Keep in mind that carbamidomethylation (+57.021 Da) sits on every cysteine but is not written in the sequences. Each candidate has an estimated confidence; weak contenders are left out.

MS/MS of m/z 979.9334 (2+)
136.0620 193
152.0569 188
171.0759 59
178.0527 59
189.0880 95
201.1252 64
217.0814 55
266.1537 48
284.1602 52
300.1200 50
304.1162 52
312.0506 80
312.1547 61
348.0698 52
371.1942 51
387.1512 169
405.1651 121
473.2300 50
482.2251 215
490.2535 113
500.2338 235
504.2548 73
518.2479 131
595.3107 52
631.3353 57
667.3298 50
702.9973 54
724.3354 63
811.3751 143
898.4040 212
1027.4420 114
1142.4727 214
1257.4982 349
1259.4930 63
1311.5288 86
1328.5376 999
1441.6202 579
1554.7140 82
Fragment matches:
y4	504.2548
y6	724.3354
y7	811.3751
y8	898.4040
y9	1027.4420
y10	1142.4727
y11	1257.4982
y12	1328.5376
y13	1441.6202
y14	1554.7140
b2	189.0880
b4	405.1651
b5	518.2479
b6	631.3353
y12-NH3	1311.5288
b2-H2O	171.0759
b3-H2O	300.1200
b4-H2O	387.1512
b5-H2O	500.2338
a5	490.2535
int(SL)	201.1252
int(SE)	217.0814
int(SES)	304.1162
First choice: TSESLIADDESSGYNNTR
Estimated confidence: 99%
Mods: none; Chemical formula: C78H123N23O36; Monoisotopic mass: 1957.8501 Da; Bonds covered: 11 of 17; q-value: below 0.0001; Measured neutral mass: 1957.852 Da

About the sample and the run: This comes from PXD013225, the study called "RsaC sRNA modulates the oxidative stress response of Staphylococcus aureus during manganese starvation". Sample from Staphylococcus aureus. Experimental condition: material: cytoplasmic proteins; method: label-free nanoLC-MS/MS. Enzymatic digestion was performed using trypsin.